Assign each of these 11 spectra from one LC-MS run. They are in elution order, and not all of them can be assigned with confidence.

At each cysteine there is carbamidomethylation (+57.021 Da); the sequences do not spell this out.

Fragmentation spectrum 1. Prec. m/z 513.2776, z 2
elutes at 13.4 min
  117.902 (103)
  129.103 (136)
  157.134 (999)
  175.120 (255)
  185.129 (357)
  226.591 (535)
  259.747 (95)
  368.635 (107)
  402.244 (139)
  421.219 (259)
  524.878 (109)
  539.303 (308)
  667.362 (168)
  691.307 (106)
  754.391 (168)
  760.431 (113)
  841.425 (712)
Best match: ALSSQHQVR
How sure: probable
Fragment assignments:
  117.902 (103) unassigned
  129.103 (136) unassigned
  157.134 (999) a2
  175.120 (255) y1
  185.129 (357) b2
  226.591 (535) unassigned
  259.747 (95) unassigned
  368.635 (107) unassigned
  402.244 (139) y3
  421.219 (259) y7++
  524.878 (109) unassigned
  539.303 (308) y4
  667.362 (168) y5
  691.307 (106) unassigned
  754.391 (168) y6
  760.431 (113) unassigned
  841.425 (712) y7

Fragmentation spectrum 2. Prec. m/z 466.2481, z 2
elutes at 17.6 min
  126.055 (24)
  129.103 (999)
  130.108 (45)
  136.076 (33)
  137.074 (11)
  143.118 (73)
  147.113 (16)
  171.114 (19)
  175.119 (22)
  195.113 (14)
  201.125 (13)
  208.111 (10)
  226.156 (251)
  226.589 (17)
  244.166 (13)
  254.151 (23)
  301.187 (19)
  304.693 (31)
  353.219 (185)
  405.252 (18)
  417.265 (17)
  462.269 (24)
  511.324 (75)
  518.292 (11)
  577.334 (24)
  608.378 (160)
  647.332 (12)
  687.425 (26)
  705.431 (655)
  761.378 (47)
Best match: AVNEETIR
How sure: likely
Fragment assignments:
  126.055 (24) unassigned
  129.103 (999) unassigned
  130.108 (45) unassigned
  136.076 (33) unassigned
  137.074 (11) unassigned
  143.118 (73) a2
  147.113 (16) unassigned
  171.114 (19) b2
  175.119 (22) y1
  195.113 (14) unassigned
  201.125 (13) unassigned
  208.111 (10) unassigned
  226.156 (251) unassigned
  226.589 (17) unassigned
  244.166 (13) unassigned
  254.151 (23) unassigned
  301.187 (19) unassigned
  304.693 (31) unassigned
  353.219 (185) unassigned
  405.252 (18) unassigned
  417.265 (17) unassigned
  462.269 (24) unassigned
  511.324 (75) unassigned
  518.292 (11) y4
  577.334 (24) unassigned
  608.378 (160) unassigned
  647.332 (12) y5
  687.425 (26) unassigned
  705.431 (655) unassigned
  761.378 (47) y6

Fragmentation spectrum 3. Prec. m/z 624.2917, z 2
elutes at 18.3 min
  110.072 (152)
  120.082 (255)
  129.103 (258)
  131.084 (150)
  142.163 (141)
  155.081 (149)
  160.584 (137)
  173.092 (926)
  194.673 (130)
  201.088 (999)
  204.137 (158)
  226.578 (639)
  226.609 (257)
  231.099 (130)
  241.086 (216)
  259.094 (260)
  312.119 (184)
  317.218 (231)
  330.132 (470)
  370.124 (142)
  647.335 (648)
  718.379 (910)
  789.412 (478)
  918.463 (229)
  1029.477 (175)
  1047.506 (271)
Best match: AEEEAAGSADGLK
How sure: confident
Fragment assignments:
  110.072 (152) unassigned
  120.082 (255) unassigned
  129.103 (258) y1-H2O
  131.084 (150) unassigned
  142.163 (141) unassigned
  155.081 (149) unassigned
  160.584 (137) unassigned
  173.092 (926) a2
  194.673 (130) unassigned
  201.088 (999) b2
  204.137 (158) unassigned
  226.578 (639) unassigned
  226.609 (257) unassigned
  231.099 (130) EE-CO internal
  241.086 (216) EE-H2O internal
  259.094 (260) EE internal
  312.119 (184) b3-H2O
  317.218 (231) y3
  330.132 (470) b3
  370.124 (142) unassigned
  647.335 (648) y7
  718.379 (910) y8
  789.412 (478) y9
  918.463 (229) y10
  1029.477 (175) y11-H2O
  1047.506 (271) y11

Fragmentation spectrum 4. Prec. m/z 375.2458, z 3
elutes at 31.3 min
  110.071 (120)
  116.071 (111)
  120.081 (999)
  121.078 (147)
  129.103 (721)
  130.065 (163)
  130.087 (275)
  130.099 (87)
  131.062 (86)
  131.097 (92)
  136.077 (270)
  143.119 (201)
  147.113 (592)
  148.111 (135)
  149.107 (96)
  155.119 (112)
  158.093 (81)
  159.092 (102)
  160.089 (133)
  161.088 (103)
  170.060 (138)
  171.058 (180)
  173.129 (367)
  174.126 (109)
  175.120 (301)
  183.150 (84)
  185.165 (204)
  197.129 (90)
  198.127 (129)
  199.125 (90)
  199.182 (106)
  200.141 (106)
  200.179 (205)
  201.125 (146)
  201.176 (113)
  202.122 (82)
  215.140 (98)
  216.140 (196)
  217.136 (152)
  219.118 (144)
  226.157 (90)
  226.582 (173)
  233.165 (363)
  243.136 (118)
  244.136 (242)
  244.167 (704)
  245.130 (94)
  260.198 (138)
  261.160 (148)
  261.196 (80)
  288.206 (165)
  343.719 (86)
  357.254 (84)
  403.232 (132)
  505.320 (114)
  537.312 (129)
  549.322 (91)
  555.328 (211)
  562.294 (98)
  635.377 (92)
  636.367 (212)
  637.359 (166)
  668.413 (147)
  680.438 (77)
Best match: SLRPTLVLPK
How sure: probable
Fragment assignments:
  110.071 (120) unassigned
  116.071 (111) unassigned
  120.081 (999) unassigned
  121.078 (147) unassigned
  129.103 (721) y1-H2O
  130.065 (163) unassigned
  130.087 (275) y1-NH3
  130.099 (87) unassigned
  131.062 (86) unassigned
  131.097 (92) unassigned
  136.077 (270) unassigned
  143.119 (201) unassigned
  147.113 (592) y1
  148.111 (135) unassigned
  149.107 (96) unassigned
  155.119 (112) unassigned
  158.093 (81) unassigned
  159.092 (102) unassigned
  160.089 (133) unassigned
  161.088 (103) unassigned
  170.060 (138) unassigned
  171.058 (180) unassigned
  173.129 (367) a2
  174.126 (109) unassigned
  175.120 (301) unassigned
  183.150 (84) unassigned
  185.165 (204) unassigned
  197.129 (90) unassigned
  198.127 (129) unassigned
  199.125 (90) unassigned
  199.182 (106) unassigned
  200.141 (106) unassigned
  200.179 (205) unassigned
  201.125 (146) b2
  201.176 (113) unassigned
  202.122 (82) unassigned
  215.140 (98) unassigned
  216.140 (196) unassigned
  217.136 (152) unassigned
  219.118 (144) unassigned
  226.157 (90) y2-H2O
  226.582 (173) unassigned
  233.165 (363) unassigned
  243.136 (118) unassigned
  244.136 (242) unassigned
  244.167 (704) y2
  245.130 (94) unassigned
  260.198 (138) unassigned
  261.160 (148) unassigned
  261.196 (80) unassigned
  288.206 (165) unassigned
  343.719 (86) unassigned
  357.254 (84) y3
  403.232 (132) unassigned
  505.320 (114) unassigned
  537.312 (129) unassigned
  549.322 (91) unassigned
  555.328 (211) b5
  562.294 (98) unassigned
  635.377 (92) unassigned
  636.367 (212) unassigned
  637.359 (166) unassigned
  668.413 (147) b6
  680.438 (77) unassigned

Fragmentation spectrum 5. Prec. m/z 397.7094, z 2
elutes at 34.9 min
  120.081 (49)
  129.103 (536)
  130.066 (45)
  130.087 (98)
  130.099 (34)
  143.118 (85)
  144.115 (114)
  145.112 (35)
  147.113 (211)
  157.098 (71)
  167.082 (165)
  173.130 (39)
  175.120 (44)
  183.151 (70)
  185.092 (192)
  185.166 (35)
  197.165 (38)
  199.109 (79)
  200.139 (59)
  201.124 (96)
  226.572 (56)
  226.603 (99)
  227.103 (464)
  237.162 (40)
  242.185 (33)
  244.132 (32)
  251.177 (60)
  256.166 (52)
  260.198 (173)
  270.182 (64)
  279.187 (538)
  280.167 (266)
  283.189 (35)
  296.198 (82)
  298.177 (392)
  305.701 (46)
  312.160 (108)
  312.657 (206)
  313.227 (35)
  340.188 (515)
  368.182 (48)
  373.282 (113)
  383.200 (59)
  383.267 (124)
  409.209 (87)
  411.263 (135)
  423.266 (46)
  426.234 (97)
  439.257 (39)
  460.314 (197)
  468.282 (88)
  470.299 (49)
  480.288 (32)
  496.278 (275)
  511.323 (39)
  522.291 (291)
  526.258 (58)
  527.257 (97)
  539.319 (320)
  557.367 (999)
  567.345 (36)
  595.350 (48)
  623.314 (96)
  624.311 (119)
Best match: not identified

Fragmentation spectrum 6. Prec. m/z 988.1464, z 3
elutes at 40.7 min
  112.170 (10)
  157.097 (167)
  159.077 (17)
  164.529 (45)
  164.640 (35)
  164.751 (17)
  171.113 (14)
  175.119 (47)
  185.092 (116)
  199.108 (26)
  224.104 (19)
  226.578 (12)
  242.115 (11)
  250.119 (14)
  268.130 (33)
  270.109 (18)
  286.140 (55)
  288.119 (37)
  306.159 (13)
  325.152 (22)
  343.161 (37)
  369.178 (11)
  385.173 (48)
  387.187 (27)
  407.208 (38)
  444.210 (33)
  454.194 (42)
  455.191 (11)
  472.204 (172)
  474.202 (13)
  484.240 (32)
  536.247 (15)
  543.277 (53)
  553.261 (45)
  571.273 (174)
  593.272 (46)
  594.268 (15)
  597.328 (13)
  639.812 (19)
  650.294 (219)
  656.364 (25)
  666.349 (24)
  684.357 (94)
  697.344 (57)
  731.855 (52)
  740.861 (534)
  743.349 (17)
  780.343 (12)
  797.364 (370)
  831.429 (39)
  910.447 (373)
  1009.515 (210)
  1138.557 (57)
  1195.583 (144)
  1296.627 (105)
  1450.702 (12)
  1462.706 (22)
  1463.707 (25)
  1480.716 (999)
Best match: none found

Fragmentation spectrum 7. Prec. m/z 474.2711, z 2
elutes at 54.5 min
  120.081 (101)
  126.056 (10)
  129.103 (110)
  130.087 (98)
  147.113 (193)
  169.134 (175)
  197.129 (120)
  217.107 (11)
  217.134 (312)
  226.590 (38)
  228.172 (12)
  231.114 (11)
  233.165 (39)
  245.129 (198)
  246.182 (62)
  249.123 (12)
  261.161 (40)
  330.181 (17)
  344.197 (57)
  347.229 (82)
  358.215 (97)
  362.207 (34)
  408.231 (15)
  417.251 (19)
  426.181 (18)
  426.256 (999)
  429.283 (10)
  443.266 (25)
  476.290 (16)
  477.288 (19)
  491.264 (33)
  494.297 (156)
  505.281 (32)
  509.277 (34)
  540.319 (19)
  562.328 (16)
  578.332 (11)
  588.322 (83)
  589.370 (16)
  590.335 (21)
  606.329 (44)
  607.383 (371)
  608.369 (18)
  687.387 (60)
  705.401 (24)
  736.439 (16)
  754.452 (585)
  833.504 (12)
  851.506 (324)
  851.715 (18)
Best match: no confident match

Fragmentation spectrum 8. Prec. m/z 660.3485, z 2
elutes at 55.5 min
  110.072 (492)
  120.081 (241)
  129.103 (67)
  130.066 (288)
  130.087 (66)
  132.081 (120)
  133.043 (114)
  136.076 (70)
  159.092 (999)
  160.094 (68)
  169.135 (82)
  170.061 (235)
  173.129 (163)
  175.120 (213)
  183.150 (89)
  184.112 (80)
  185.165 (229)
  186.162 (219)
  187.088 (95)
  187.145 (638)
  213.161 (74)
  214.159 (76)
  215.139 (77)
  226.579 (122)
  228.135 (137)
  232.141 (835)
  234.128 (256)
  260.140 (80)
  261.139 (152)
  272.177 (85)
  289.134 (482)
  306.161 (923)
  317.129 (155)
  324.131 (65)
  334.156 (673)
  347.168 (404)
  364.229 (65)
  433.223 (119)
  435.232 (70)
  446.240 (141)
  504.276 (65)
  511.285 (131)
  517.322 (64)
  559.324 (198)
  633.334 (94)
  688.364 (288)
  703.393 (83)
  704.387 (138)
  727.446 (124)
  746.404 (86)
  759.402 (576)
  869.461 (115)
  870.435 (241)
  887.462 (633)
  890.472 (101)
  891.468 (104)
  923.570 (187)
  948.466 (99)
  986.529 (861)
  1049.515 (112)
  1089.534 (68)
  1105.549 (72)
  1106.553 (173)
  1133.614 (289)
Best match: WFKGPAM(ox)ITPR
How sure: possible
Fragment assignments:
  110.072 (492) unassigned
  120.081 (241) imm F
  129.103 (67) unassigned
  130.066 (288) unassigned
  130.087 (66) unassigned
  132.081 (120) unassigned
  133.043 (114) unassigned
  136.076 (70) unassigned
  159.092 (999) imm W
  160.094 (68) imm W iso1
  169.135 (82) unassigned
  170.061 (235) unassigned
  173.129 (163) unassigned
  175.120 (213) y1
  183.150 (89) unassigned
  184.112 (80) unassigned
  185.165 (229) unassigned
  186.162 (219) unassigned
  187.088 (95) unassigned
  187.145 (638) unassigned
  213.161 (74) unassigned
  214.159 (76) unassigned
  215.139 (77) unassigned
  226.579 (122) unassigned
  228.135 (137) unassigned
  232.141 (835) unassigned
  234.128 (256) unassigned
  260.140 (80) unassigned
  261.139 (152) unassigned
  272.177 (85) y2
  289.134 (482) unassigned
  306.161 (923) a2
  317.129 (155) unassigned
  324.131 (65) unassigned
  334.156 (673) b2
  347.168 (404) unassigned
  364.229 (65) unassigned
  433.223 (119) unassigned
  435.232 (70) unassigned
  446.240 (141) unassigned
  504.276 (65) unassigned
  511.285 (131) unassigned
  517.322 (64) unassigned
  559.324 (198) unassigned
  633.334 (94) y5
  688.364 (288) unassigned
  703.393 (83) unassigned
  704.387 (138) y6
  727.446 (124) unassigned
  746.404 (86) unassigned
  759.402 (576) unassigned
  869.461 (115) unassigned
  870.435 (241) unassigned
  887.462 (633) unassigned
  890.472 (101) unassigned
  891.468 (104) unassigned
  923.570 (187) unassigned
  948.466 (99) unassigned
  986.529 (861) y9
  1049.515 (112) unassigned
  1089.534 (68) unassigned
  1105.549 (72) unassigned
  1106.553 (173) unassigned
  1133.614 (289) y10

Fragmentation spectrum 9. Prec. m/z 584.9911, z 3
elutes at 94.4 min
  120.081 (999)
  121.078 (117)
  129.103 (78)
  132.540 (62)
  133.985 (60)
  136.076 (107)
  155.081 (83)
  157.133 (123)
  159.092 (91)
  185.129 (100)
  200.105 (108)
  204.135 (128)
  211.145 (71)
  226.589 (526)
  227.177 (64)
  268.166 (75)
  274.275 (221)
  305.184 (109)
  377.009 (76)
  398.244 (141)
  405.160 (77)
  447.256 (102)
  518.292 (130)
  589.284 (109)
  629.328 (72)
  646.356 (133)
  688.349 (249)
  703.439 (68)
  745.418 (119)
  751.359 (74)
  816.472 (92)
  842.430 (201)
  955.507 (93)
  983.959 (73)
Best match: unidentified
Seems to contain ions of: LAMVGFLGFAVQAAATGK (3+), giving 185.129 -> b2, 204.135 -> y2, 305.184 -> y3, 447.256 -> y5, 518.292 -> y6, 646.356 -> y7, 745.418 -> y8

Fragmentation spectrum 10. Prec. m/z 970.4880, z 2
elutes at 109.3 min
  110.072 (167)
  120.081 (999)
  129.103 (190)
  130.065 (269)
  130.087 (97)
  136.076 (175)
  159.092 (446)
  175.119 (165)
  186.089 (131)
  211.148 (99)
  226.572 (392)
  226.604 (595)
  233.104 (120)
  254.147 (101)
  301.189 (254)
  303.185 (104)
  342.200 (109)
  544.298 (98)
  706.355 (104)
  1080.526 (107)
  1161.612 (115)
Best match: no peptide assigned

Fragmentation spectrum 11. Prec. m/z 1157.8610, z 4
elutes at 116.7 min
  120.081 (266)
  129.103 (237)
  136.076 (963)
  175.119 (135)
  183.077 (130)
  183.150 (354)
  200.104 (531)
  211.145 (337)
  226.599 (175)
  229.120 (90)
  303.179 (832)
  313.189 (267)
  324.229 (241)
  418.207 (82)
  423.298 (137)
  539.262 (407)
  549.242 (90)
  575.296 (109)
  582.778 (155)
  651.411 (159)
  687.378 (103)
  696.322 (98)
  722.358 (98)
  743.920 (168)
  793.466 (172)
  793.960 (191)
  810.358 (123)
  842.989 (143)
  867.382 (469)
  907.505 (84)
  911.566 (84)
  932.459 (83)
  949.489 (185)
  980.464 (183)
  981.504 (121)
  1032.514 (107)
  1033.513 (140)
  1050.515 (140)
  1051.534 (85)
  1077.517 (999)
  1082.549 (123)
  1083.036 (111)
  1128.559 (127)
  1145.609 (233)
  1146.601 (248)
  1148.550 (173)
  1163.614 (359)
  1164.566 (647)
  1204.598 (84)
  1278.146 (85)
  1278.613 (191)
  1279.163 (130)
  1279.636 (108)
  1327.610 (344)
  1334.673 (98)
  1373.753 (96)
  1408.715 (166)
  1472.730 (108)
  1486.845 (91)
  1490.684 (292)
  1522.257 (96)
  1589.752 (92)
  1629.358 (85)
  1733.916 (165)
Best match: AQLFDFNLTLPIIVVEFLFLMFALDKVYYSPLGNFMDQR
How sure: confident
Fragment assignments:
  120.081 (266) imm F
  129.103 (237) unassigned
  136.076 (963) imm Y
  175.119 (135) y1
  183.077 (130) b2-NH3
  183.150 (354) LP-CO internal
  200.104 (531) b2
  211.145 (337) LP internal
  226.599 (175) unassigned
  229.120 (90) VE internal
  303.179 (832) y2
  313.189 (267) b3
  324.229 (241) LPI internal
  418.207 (82) y3
  423.298 (137) PIIV internal
  539.262 (407) y9++
  549.242 (90) y4
  575.296 (109) unassigned
  582.778 (155) y10++
  651.411 (159) PIIVVE internal
  687.378 (103) unassigned
  696.322 (98) y5
  722.358 (98) b6
  743.920 (168) unassigned
  793.466 (172) unassigned
  793.960 (191) unassigned
  810.358 (123) y6
  842.989 (143) unassigned
  867.382 (469) y7
  907.505 (84) unassigned
  911.566 (84) unassigned
  932.459 (83) b8-NH3
  949.489 (185) b8
  980.464 (183) y8
  981.504 (121) unassigned
  1032.514 (107) b9-H2O
  1033.513 (140) b9-NH3
  1050.515 (140) b9
  1051.534 (85) unassigned
  1077.517 (999) y9
  1082.549 (123) y18++
  1083.036 (111) unassigned
  1128.559 (127) unassigned
  1145.609 (233) b10-H2O
  1146.601 (248) b10-NH3
  1148.550 (173) unassigned
  1163.614 (359) b10
  1164.566 (647) y10
  1204.598 (84) y20++
  1278.146 (85) y21++
  1278.613 (191) unassigned
  1279.163 (130) unassigned
  1279.636 (108) unassigned
  1327.610 (344) y11
  1334.673 (98) y22++
  1373.753 (96) b12
  1408.715 (166) unassigned
  1472.730 (108) y24++
  1486.845 (91) b13
  1490.684 (292) y12
  1522.257 (96) y25++
  1589.752 (92) y13
  1629.358 (85) unassigned
  1733.916 (165) unassigned

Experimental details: Sample origin: Arabidopsis thaliana. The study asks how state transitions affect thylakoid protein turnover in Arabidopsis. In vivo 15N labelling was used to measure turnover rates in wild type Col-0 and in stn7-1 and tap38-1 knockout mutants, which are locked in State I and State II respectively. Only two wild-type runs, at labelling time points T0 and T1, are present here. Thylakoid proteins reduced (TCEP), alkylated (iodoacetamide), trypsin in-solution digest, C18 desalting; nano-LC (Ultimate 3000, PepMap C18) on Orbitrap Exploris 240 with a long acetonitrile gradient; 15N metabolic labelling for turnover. Digestion enzyme: trypsin. Recorded with HCD fragmentation (instrument: Orbitrap Exploris 240).